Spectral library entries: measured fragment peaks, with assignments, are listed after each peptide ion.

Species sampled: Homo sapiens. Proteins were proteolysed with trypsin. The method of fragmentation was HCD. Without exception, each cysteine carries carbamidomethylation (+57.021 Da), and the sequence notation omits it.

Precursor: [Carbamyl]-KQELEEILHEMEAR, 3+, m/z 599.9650
<peaks>
• 127.0869 — 100
• 772.3411 — 76 "y6"
• 283.1404 — 59 "b2-NH3"
• 749.8641 — 55 "y12^2"
• 172.1082 — 50 "b1"
• 885.4252 — 46 "y7"
• 635.2822 — 44 "y5"
• 685.3435 — 37 "y11^2"
• 246.1565 — 36 "y2"
• 386.6743 — 34 "y6^2"
• 805.3821 — 31 "y13-NH3^2"
• 259.0929 — 29 "internal EE"
• 129.1025 — 29
• 628.8013 — 26 "y10^2"
• 120.0812 — 25
• 102.0555 — 24 "imm E"
• 215.1394 — 23 "internal EL-CO"
• 740.8602 — 23 "y12-H2O^2"
• 546.2896 — 22
• 175.1191 — 21 "y1"
• 243.1342 — 21 "internal EL"
• 506.2394 — 21 "y4"
• 443.2158 — 20 "y7^2"
• 354.1663 — 20 "internal ELE-H2O"
• 372.1761 — 20 "internal ELE"
• 659.3730 — 19
• 244.0931 — 19
• 110.0717 — 19 "imm H"
• 187.1078 — 19
• 241.0821 — 18 "internal EE-H2O"
• 412.1836 — 18 "b3-NH3"
• 564.2795 — 18 "y9^2"
• 447.2200 — 17
• 788.4161 — 16
• 536.9280 — 15
• 855.5420 — 15
• 742.4563 — 14
• 318.1777 — 14
• 136.0760 — 14
• 998.5106 — 13 "y8"
• 100.0762 — 13
• 266.1138 — 13
• 499.7584 — 13 "y8^2"
• 619.7958 — 12 "y10-H2O^2"
• 197.1287 — 12
• 429.2104 — 12 "b3"
• 231.0980 — 12 "internal EE-CO"
• 1127.5522 — 11 "y9"
• 187.0719 — 11
• 229.1184 — 10
• 483.2090 — 10
• 147.1132 — 9
• 155.0816 — 9
• 759.4266 — 9
• 555.2762 — 9 "y9-H2O^2"
• 201.1236 — 9
• 501.2186 — 9 "internal ELEE"
• 173.1288 — 9
• 144.1134 — 9 "a1"
• 343.1613 — 9
• 101.0716 — 8 "imm Q"
• 1256.5973 — 8 "y10"
• 660.3597 — 8
• 188.0708 — 8
• 189.1348 — 8
• 800.2281 — 8
• 204.1342 — 8
• 213.0869 — 8
• 238.1193 — 8
• 185.1650 — 7
• 225.1234 — 7 "internal EL-H2O"
• 588.6169 — 7
• 221.0920 — 7
• 375.1996 — 7 "y3"
• 240.1343 — 7
• 770.4030 — 7
• 315.1664 — 7
• 159.1129 — 7
• 804.8903 — 7 "y13-H2O^2"
• 258.1088 — 6 "internal QE"
• 671.4211 — 6
• 195.0771 — 6
• 796.3748 — 6
• 205.0978 — 6
• 245.0774 — 6
• 344.0913 — 6
• 913.3083 — 6
• 485.2605 — 6 "internal LEEI"
• 316.1142 — 6
• 614.3055 — 6
• 129.0663 — 5
• 301.1511 — 5
• 371.1931 — 5 "internal QEL"
• 159.0766 — 5
• 199.1809 — 5 "internal IL-CO"
• 158.0925 — 5 "y1-NH3"
• 215.1031 — 5
• 227.1756 — 5 "internal IL"
• 326.1711 — 5
• 213.1602 — 5
</peaks>
Confidence in the match: 99%

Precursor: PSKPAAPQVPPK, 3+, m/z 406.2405
<peaks>
• 341.2188 — 100 "y3"
• 583.3574 — 70
• 262.6636 — 36
• 129.1025 — 35 "y1-H2O"
• 333.2032 — 35 "y6^2"
• 228.1346 — 34
• 244.1660 — 31 "y2"
• 665.3986 — 25 "y6"
• 226.1194 — 20
• 147.1129 — 19 "y1"
• 325.1877 — 18 "b7^2"
• 371.2039 — 18
• 552.3151 — 17 "b6"
• 694.3901 — 17
• 136.0760 — 17
• 347.6994 — 17
• 240.1349 — 17 "internal PAA"
• 117.1027 — 16
• 470.2745 — 16
• 440.2872 — 16 "y4"
• 211.1078 — 16
• 313.1878 — 15 "b3"
• 389.2168 — 14 "b8^2"
• 711.4141 — 12
• 225.0986 — 12
• 169.0975 — 12
• 323.2078 — 12 "y3-H2O"
• 452.7660 — 10 "y9^2"
• 549.2878 — 9
• 347.2071 — 9
• 130.0865 — 9 "y1-NH3"
• 414.7201 — 9
• 904.5273 — 9 "y9"
• 777.4229 — 8 "b8"
• 284.1718 — 8
• 437.2511 — 8
• 226.1543 — 8 "y2-H2O"
• 534.3029 — 8 "b6-H2O"
• 216.1344 — 8
• 110.0718 — 8
• 213.1239 — 8
• 115.0869 — 8
• 438.7500 — 7 "b9^2"
• 235.1450 — 7
• 389.9883 — 7
• 227.1446 — 7
• 313.0229 — 7
• 565.3481 — 7
• 324.6905 — 7 "y6-NH3^2"
• 528.2723 — 7
• 276.6604 — 7 "b6^2"
• 197.1288 — 6
• 311.1894 — 6
• 568.3439 — 6 "y5"
• 527.7686 — 6
• 551.3165 — 6 "y5-NH3"
• 353.1881 — 6
• 388.2269 — 6
• 200.1396 — 6
• 422.2417 — 5 "internal PQVP"
• 368.2293 — 5 "internal KPAA"
• 736.4363 — 5 "y7"
• 194.0816 — 5
• 157.0973 — 5 "b3^2"
• 266.1614 — 5
• 185.0926 — 5 "b2"
• 564.3171 — 5 "internal PAAPQV"
• 375.2200 — 5
• 141.1026 — 5
• 520.2932 — 4
• 465.2459 — 4 "internal PAAPQ"
• 455.2613 — 4
• 225.1238 — 4
• 169.1339 — 4
• 409.2543 — 4
• 424.7529 — 4
• 338.2009 — 4
• 198.1241 — 4
• 384.2234 — 4 "internal SKPA"
• 243.1085 — 4
• 380.2126 — 4 "b8-H2O^2"
• 199.1076 — 4
• 131.0818 — 4
• 427.2677 — 4
• 366.2140 — 3
• 649.3648 — 3 "b7"
• 323.1715 — 3
• 284.0119 — 3
• 295.1754 — 2 "b3-H2O"
• 481.2763 — 2 "b5"
• 693.4022 — 2
• 175.1194 — 2
• 479.7442 — 2
• 524.3176 — 2 "a6"
• 181.1338 — 2
• 254.1503 — 2
• 701.4240 — 2
• 676.3765 — 2
• 630.3593 — 2
• 186.1242 — 2
</peaks>
Confidence in the match: 99%

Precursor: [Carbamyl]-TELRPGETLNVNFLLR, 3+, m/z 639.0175
<peaks>
• 662.3988 — 100 "y5"
• 875.5134 — 87 "y7"
• 927.4575 — 55 "b8"
• 193.1656 — 55
• 886.5028 — 39
• 761.4747 — 37 "y6"
• 548.3561 — 32 "y4"
• 1154.5801 — 32 "b10"
• 120.0812 — 31 "imm F"
• 543.2903 — 27 "b4"
• 175.1192 — 27 "y1"
• 826.4025 — 26 "b7"
• 923.4762 — 25
• 818.4137 — 24
• 136.0758 — 23
• 1040.5334 — 22 "b9"
• 821.4736 — 21 "y14^2"
• 877.4933 — 21 "y15-NH3^2"
• 909.4347 — 20 "b8-H2O"
• 401.2886 — 20 "y3"
• 147.1130 — 12
• 885.9946 — 12 "y15^2"
• 129.1024 — 11
• 272.1725 — 11
• 288.2039 — 11 "y2"
• 145.0614 — 10 "b1"
• 183.1496 — 10
• 186.1235 — 10 "internal NV-CO"
• 884.4419 — 10
• 102.0556 — 10 "imm E"
• 834.3691 — 9
• 131.0827 — 8
• 442.7347 — 8
• 612.2985 — 8 "internal PGETLN"
• 883.4431 — 8
• 256.0936 — 8 "b2-H2O"
• 101.0714 — 8
• 403.6858 — 7
• 812.9573 — 7 "y14-NH3^2"
• 130.0859 — 7
• 887.4824 — 7
• 859.4865 — 7
• 433.7247 — 7
• 159.0916 — 6
• 302.9350 — 6
• 157.1336 — 6
• 988.5818 — 6 "y8"
• 203.1025 — 6
• 1948.3500 — 6
• 174.0562 — 6
• 154.0497 — 6
• 214.1185 — 6 "internal NV"
• 516.2183 — 6
• 375.2045 — 6 "internal NFL"
• 187.1440 — 6 "internal TL-CO"
• 171.1505 — 6
• 110.0718 — 5
• 215.1411 — 5 "internal TL"
• 127.0507 — 5
• 482.7771 — 5
• 108.5854 — 5
• 175.7736 — 5
• 112.2771 — 5
• 122.6662 — 5
• 136.0880 — 4
</peaks>
Confidence in the match: 99%

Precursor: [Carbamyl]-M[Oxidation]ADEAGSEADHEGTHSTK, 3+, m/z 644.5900
<peaks>
• 678.2961 — 100 "y13^2"
• 713.8150 — 74 "y14^2"
• 871.3682 — 67 "y17^2"
• 360.0864 — 61
• 191.0489 — 55 "b1"
• 217.0643 — 46
• 769.3290 — 38 "y15-H2O^2"
• 778.3328 — 37 "y15^2"
• 314.0805 — 30
• 835.8480 — 30 "y16^2"
• 193.4932 — 20
• 626.1639 — 20
• 669.2910 — 20 "y13-H2O^2"
• 332.0917 — 19
• 471.1179 — 18
• 649.7833 — 17 "y12^2"
• 245.0582 — 17
• 489.1280 — 15
• 896.4186 — 15 "y8"
• 704.8071 — 15 "y14-H2O^2"
• 472.2539 — 13 "y4"
• 335.1944 — 13 "y3"
• 163.0533 — 13 "a1"
• 862.3543 — 12 "y17-H2O^2"
• 541.7467 — 11 "y10^2"
• 1011.4471 — 10 "y9"
• 129.1026 — 9 "y1-H2O"
• 391.2012 — 9
• 1082.4913 — 9 "y10"
• 462.2745 — 9
• 608.9285 — 9
• 248.1607 — 8 "y2"
• 759.3608 — 8 "y7"
• 147.1124 — 8 "y1"
• 826.8394 — 8 "y16-H2O^2"
• 448.7159 — 8 "y8^2"
• 440.2613 — 8
• 630.3231 — 7 "y6"
• 606.2701 — 7 "y11^2"
• 174.0225 — 4
• 311.2174 — 4
• 288.1029 — 4
• 316.1141 — 4 "internal ADE"
• 623.2668 — 4 "precursor-CH4SO^3"
• 262.0860 — 4 "b2"
• 496.1534 — 4
• 597.2497 — 4
• 127.0509 — 4
• 490.2690 — 4
• 611.5875 — 3
• 760.3332 — 3
• 617.5937 — 3
• 660.2771 — 3
• 102.0553 — 3 "imm E"
• 187.0716 — 3 "internal AD"
• 514.1636 — 3
• 695.8007 — 3
• 1355.5697 — 3 "y13"
• 516.3165 — 3
• 631.7582 — 3
• 606.7643 — 3
• 542.1559 — 3
• 1211.5454 — 3 "y11"
• 602.9196 — 2
• 219.0797 — 2
• 726.2669 — 2
• 594.3043 — 2
• 506.1538 — 2 "b4"
• 198.0881 — 2 "b2-CH4SO"
• 611.2407 — 2
• 110.0722 — 2 "imm H"
• 391.2593 — 2
• 491.2798 — 2
• 153.3466 — 2
• 442.2658 — 2
• 143.9209 — 2
• 275.5631 — 2
• 372.9439 — 2
• 174.3448 — 2
• 444.2617 — 2
• 157.4265 — 2
</peaks>
Confidence in the match: 90%